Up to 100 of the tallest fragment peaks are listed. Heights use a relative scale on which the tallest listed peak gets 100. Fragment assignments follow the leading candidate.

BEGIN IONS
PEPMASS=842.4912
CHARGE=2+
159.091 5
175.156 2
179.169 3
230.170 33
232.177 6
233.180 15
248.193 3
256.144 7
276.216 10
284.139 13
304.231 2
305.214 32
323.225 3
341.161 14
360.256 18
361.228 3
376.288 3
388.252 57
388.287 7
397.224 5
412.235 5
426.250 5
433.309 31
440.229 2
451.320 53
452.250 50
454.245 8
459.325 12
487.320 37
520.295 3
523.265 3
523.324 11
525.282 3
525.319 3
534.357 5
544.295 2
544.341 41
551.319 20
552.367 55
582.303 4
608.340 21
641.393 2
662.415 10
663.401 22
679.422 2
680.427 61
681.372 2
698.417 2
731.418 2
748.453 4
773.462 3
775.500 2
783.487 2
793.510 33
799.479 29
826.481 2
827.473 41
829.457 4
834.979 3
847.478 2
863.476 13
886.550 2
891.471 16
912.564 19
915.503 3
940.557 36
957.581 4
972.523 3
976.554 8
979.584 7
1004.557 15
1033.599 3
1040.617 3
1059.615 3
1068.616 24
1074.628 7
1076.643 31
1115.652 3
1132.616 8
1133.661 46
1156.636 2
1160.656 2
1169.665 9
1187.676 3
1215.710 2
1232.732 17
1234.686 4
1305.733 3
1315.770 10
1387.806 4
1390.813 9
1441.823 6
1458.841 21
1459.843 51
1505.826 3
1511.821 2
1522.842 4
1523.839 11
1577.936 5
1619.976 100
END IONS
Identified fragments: {"451.320": "y1 +K(tmtpro)", "552.367": "y2 +T", "680.427": "y3 +Q", "793.510": "y4 +I", "979.584": "y5 +W", "1076.643": "y6 +P", "1133.661": "y7 +G", "1232.732": "y8 +V", "452.250": "b1 +(tmtpro)-M(ox)", "551.319": "b2 +V", "608.340": "b3 +G", "891.471": "b5 +PW", "1004.557": "b6 +I", "1132.616": "b7 +Q", "433.309": "y1-H2O", "534.357": "y2-H2O", "662.415": "y3-H2O", "663.401": "y3-NH3", "775.500": "y4-H2O", "388.252": "y4-H2O^2", "1059.615": "y6-NH3", "1115.652": "y7-H2O", "1215.710": "y8-NH3", "487.320": "b2-CH4SO", "544.341": "b3-CH4SO", "641.393": "b4-CH4SO", "827.473": "b5-CH4SO", "940.557": "b6-CH4SO", "1068.616": "b7-CH4SO", "1169.665": "b8-CH4SO", "523.324": "a2", "863.476": "a5", "256.144": "int(PW-CO)", "284.139": "int(PW)", "341.161": "int(GPW)", "397.224": "int(PWI)", "440.229": "int(VGPW)", "454.245": "int(GPWI)", "525.282": "int(PWIQ)", "159.091": "imm(W)", "305.214": "whole tag"}
ID: (tmtpro)-M(ox)VGPWIQTK(tmtpro) (0.99)
PTMs: a TMTpro tag on the N-terminus, oxidation on M1 and a TMTpro tag on K9; Bond coverage: 8 of 8; Source protein: Alpha-actinin-4 (Actn4, P57780); Protein positions: 661-669; Neutral mass: 1682.968 Da; Cleavage: one end was not made by the enzyme

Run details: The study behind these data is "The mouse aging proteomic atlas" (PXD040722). Taxon: Mus musculus. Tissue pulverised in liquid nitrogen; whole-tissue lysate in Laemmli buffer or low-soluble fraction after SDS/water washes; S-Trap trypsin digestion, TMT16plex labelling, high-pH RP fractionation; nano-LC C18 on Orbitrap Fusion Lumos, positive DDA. Conditions of this sample: strain: C57BL/6J; genotype: wild type; mixed in run: ages 6, 15, 24 and 30 months. The protease used was trypsin. Data were collected on Orbitrap Fusion Lumos.